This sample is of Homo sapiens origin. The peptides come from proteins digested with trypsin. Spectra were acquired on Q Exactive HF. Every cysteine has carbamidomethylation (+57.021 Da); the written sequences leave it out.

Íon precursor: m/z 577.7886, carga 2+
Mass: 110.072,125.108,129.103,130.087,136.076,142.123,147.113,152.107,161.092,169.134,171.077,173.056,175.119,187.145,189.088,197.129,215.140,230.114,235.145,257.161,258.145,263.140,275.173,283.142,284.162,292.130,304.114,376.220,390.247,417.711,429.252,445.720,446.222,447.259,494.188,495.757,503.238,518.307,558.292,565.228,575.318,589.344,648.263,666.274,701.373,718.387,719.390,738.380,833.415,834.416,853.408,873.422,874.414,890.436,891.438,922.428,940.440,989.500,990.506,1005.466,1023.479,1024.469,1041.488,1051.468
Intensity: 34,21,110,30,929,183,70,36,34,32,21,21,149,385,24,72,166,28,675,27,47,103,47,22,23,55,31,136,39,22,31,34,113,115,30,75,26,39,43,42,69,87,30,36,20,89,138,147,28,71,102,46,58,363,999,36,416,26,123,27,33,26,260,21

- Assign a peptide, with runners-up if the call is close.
  ITSDYQATQK 99%

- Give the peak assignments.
  129.103 y1-H2O
130.087 y1-NH3
136.076 imm. Y
147.113 y1
161.092 int TS-CO
171.077 int TS-H2O
187.145 a2
189.088 int TS
197.129 b2-H2O
215.140 b2
230.114 int TQ
257.161 y2-H2O
258.145 y2-NH3
275.173 y2
284.162 b3-H2O
292.130 int YQ
304.114 int TSD
376.220 y3
429.252 y4-H2O
447.259 y4
494.188 int SDYQ
558.292 y5-NH3
575.318 y5
738.380 y6
853.408 y7
922.428 y8-H2O
940.440 y8
1023.479 y9-H2O
1024.469 y9-NH3
1041.488 y9

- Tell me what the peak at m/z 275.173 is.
  mz=275.173; ion=y2; description=the last 2 residues (QK), charge 1+